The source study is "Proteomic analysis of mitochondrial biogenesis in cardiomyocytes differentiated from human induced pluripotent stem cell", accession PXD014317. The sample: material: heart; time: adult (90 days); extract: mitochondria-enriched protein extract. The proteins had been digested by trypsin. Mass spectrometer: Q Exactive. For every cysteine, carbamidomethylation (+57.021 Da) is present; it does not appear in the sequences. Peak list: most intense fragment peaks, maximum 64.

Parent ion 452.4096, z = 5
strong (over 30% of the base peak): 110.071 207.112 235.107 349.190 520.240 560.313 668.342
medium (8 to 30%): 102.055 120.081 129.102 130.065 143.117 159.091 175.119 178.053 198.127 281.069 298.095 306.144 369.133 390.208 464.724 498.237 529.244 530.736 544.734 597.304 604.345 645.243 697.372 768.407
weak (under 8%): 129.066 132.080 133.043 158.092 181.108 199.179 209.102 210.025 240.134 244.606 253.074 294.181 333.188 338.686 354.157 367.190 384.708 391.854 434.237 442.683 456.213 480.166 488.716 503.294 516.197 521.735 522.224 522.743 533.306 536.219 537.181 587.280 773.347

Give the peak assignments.
175.119	y1 +R
333.188	y3 +GT
390.208	y4 +G
503.294	y5 +I
560.313	y6 +G
697.372	y7 +H
349.190	y7++
768.407	y8 +A
384.708	y8++
464.724	y9++ +C
529.244	y10++ +E
298.095	b2 +CH
369.133	b3 +A
516.197	b4 +F
645.243	b5 +E
544.734	b8++ +KEW
158.092	y1-NH3
456.213	y9-NH3++
520.240	y10-H2O++
442.683	b7-H2O++
536.219	b8-NH3++
133.043	a1
181.108	int. HA-CO
209.102	int. HA
102.055	imm. E
110.071	imm. H
120.081	imm. F
159.091	imm. W

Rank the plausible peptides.
CHAFEKEWIECAHGIGGTR - firm, 99%